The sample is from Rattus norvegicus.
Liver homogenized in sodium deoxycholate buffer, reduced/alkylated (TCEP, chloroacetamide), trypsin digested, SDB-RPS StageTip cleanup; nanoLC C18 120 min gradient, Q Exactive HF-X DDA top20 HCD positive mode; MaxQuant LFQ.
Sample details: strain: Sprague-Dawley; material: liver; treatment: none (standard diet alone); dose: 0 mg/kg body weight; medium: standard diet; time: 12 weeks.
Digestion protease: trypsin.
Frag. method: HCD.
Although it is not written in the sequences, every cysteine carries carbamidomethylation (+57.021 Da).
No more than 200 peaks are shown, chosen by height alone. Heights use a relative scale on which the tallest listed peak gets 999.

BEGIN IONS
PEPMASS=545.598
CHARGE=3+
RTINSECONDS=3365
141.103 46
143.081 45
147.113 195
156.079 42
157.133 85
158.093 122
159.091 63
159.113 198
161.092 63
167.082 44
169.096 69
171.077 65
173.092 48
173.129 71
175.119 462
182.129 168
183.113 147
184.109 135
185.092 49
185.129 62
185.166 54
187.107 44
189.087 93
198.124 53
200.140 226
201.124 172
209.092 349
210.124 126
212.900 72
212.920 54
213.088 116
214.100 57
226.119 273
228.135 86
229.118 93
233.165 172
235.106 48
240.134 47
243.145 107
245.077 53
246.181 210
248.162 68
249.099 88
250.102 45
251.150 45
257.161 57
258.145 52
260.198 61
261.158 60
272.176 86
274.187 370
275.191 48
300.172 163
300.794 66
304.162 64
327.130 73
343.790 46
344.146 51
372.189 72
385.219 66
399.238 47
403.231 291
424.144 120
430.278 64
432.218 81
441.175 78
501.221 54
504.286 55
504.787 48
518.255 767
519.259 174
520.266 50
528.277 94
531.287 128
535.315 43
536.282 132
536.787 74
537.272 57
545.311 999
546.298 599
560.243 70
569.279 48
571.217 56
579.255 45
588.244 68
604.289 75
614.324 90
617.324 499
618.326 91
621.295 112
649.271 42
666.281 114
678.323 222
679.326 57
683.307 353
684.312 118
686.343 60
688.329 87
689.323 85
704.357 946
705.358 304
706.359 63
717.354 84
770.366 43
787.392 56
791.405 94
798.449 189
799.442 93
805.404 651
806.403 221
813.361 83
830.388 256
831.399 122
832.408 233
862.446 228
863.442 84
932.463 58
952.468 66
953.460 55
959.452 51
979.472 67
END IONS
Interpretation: NKPDNGGFTSVDEVR, 0.99
Mods: none
Elemental formula: C68H107N21O26
Matched intensity: 46%
Order not shown by the fragments: N1-K2, P3-G7
Marked peaks: 704.36 -> y6 | 518.26 -> y4 | 805.40 -> y7 | 617.32 -> y5 | 175.12 -> y1 | 274.19 -> y2 | 683.31 -> b7 | 705.36 -> y6 isotope | 403.23 -> y3 | 226.12 -> b2-NH3 | 806.40 -> y7 isotope | 159.11 -> internal SV-CO | 519.26 -> y4 isotope | 201.12 -> internal EV-CO | 158.09 -> y1-NH3 | 684.31 -> b7 isotope | 213.09 -> internal PD | 666.28 -> b7-NH3 | 243.15 -> b2 | 229.12 -> internal EV | 189.09 -> internal TS | 618.33 -> y5 isotope | 813.36 -> b8-NH3 | 441.18 -> internal PDNGG | 327.13 -> internal PDN | 169.10 -> internal SV-H2O | 588.24 -> internal PDNGGF | 385.22 -> y3-H2O | 952.47 -> y8 | 171.08 -> internal TS-H2O | 706.36 -> y6 2nd isotope | 161.09 -> internal TS-CO | 686.34 -> y6-H2O | 257.16 -> y2-NH3 | 787.39 -> y7-H2O | 245.08 -> internal DE | 344.15 -> internal VDE | 520.27 -> y4 2nd isotope | 185.09 -> internal PD-CO | 275.19 -> y2 isotope | 187.11 -> internal SV